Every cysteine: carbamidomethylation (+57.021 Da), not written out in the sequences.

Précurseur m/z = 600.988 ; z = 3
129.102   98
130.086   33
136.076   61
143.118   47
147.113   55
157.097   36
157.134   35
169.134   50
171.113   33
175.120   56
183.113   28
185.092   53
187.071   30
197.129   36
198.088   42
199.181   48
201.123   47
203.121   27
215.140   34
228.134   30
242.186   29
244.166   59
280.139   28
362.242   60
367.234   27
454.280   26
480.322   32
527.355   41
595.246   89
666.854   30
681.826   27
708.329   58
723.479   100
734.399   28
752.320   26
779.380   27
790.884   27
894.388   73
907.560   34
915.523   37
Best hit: [+43.0058]-VHGEEIADPSPVGLLPK (fairly confident)
Modified residues: carbamylation on the N-terminus; Formula: C80H129N21O26; Backbone bonds with an ion: 8 of 16; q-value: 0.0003; Taxon: Nematostella vectensis
Peak annotations:
* 723.479 = y7
* 129.102 = y1-H2O
* 595.246 = b5
* 894.388 = b8
* 362.242 = y7++
* 244.166 = y2
* 708.329 = b6
* 147.113 = y1
* 527.355 = y5
* 907.560 = y9
* 130.086 = y1-NH3
* 280.139 = b2
* 367.234 = internal PVGL
* 454.280 = y9++

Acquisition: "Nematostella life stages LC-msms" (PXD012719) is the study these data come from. Species sampled: Nematostella vectensis. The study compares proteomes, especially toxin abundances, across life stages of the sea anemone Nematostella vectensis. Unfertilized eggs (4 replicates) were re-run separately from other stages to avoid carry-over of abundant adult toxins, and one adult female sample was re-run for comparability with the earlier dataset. Protease for the digest: trypsin. The measurements used Q Exactive as the mass spectrometer and HCD for fragmentation.